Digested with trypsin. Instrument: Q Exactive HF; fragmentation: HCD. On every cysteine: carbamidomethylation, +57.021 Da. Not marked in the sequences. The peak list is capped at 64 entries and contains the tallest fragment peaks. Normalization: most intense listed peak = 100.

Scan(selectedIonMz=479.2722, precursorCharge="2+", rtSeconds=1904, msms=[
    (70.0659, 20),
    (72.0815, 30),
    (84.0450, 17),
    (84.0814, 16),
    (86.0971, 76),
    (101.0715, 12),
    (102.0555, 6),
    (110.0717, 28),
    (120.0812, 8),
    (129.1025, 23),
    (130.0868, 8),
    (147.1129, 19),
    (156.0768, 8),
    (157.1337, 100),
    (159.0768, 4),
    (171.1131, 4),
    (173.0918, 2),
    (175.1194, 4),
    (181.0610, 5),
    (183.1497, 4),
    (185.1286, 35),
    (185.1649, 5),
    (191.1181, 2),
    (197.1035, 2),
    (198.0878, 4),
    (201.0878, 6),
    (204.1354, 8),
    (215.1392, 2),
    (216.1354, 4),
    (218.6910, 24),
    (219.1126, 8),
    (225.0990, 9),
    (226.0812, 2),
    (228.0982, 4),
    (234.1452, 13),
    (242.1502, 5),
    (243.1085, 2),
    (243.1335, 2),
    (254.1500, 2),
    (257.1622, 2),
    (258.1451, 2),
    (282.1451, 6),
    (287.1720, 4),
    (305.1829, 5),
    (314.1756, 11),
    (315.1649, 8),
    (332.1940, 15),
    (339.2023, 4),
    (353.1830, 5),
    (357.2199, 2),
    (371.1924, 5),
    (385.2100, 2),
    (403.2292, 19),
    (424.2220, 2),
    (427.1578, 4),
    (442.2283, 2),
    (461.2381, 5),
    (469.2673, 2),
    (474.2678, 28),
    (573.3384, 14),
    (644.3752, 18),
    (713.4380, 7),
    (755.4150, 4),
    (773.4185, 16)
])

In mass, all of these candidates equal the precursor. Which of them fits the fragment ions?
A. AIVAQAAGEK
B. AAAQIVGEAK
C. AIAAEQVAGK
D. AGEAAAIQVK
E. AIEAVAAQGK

Final answer: E, AIEAVAAQGK. The number of matched b and y ions is 3 for A, 1 for B, 4 for C, 1 for D and 12 for E.

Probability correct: 99%
Fragment assignments: 147.11 -> y1, 204.14 -> y2, 332.19 -> y3, 403.23 -> y4, 474.27 -> y5, 573.34 -> y6, 287.17 -> y6++, 644.38 -> y7, 773.42 -> y8, 185.13 -> b2, 314.18 -> b3, 385.21 -> b4, 129.10 -> y1-H2O, 130.09 -> y1-NH3, 315.16 -> y3-NH3, 755.42 -> y8-H2O, 157.13 -> a2, 171.11 -> int AV, 173.09 -> int EA-CO, 201.09 -> int EA, 215.14 -> int IE-CO, 242.15 -> int AVA, 243.13 -> int IE, 371.19 -> int EAVA, 72.08 -> Imm-V, 84.05 -> Imm-E-H2O, 84.08 -> Imm-K-NH3, 86.10 -> Imm-L/I, 101.07 -> Imm-Q, 102.06 -> Imm-E